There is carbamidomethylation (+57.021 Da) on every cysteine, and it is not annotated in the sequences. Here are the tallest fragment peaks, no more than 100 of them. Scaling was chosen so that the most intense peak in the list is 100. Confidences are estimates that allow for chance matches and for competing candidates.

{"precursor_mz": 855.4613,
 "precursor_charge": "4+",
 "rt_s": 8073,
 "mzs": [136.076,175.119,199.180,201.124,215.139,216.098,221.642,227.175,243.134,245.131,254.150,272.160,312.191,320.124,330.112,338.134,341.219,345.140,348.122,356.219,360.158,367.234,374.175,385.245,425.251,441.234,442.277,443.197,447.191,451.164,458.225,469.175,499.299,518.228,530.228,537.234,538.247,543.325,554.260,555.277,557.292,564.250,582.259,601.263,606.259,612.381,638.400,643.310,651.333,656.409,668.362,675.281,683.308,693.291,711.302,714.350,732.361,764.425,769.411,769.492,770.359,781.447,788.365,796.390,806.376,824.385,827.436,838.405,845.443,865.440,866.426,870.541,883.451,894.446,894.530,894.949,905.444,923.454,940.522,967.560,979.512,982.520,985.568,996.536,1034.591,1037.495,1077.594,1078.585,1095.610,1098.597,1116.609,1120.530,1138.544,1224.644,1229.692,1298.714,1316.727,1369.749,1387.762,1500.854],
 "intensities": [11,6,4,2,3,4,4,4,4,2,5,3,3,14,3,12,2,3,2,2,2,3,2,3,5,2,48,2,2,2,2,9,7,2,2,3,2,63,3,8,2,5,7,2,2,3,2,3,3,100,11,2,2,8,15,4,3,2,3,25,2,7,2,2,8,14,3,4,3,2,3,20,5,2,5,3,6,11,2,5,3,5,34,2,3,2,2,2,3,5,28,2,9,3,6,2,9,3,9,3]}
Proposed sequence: SSYMLELVNTPLTENILIASLMDTLITPAVR [0.99]
Formula: C152H256N36O48S2
Calculated monoisotopic mass: 3417.8139 Da
Backbone bonds with an ion: 20 of 30
Source protein: Condensin complex subunit 3 (YCG1, Q06680)
Residues: 582-612
Species: Saccharomyces cerevisiae
Stretches of unproven order: S1-Y3, P11-L17, P28-V30
Identified fragments: immonium Y 136.076 | y1 175.119 | internal-IL-CO 199.180 | internal-SL 201.124 | internal-LT 215.139 | internal-NT 216.098 | y4++ 221.642 | internal-IL 227.175 | internal-LE 243.134 | internal-ML 245.131 | internal-IAS-H2O 254.150 | internal-IAS 272.160 | internal-TPL 312.191 | b3-H2O 320.124 | internal-MDT-H2O 330.112 | b3 338.134 | internal-NIL 341.219 | internal-TEN 345.140 | internal-MDT 348.122 | internal-LEL 356.219 | internal-LMD 360.158 | internal-MLE 374.175 | internal-LIAS 385.245 | y4-NH3 425.251 | internal-PLTE 441.234 | y4 442.277 | internal-SLMD 447.191 | b4-H2O 451.164 | internal-LTEN 458.225 | b4 469.175 | internal-YMLE 537.234 | y5 543.325 | a5 554.260 | internal-PLTEN 555.277 | b5-H2O 564.250 | b5 582.259 | y6-H2O 638.400 | y6 656.409 | internal-PLTENI 668.362 | a6 683.308 | b6-H2O 693.291 | b6 711.302 | y7 769.492 | a7 796.390 | b7-H2O 806.376 | b7 824.385 | y8 870.541 | b8-H2O 905.444 | b8 923.454 | y9-H2O 967.560 | y9 985.568 | b9 1037.495 | y10-H2O 1098.597 | y10 1116.609 | b10-H2O 1120.530 | b10 1138.544 | y11 1229.692 | y12-H2O 1298.714 | y12 1316.727 | y13-H2O 1369.749 | y13 1387.762 | y14 1500.854

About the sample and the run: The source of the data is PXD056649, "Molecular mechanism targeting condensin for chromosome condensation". The analysed material came from Saccharomyces cerevisiae. Digestion of the proteins employed trypsin. The mass spectrometer was Orbitrap Fusion Lumos.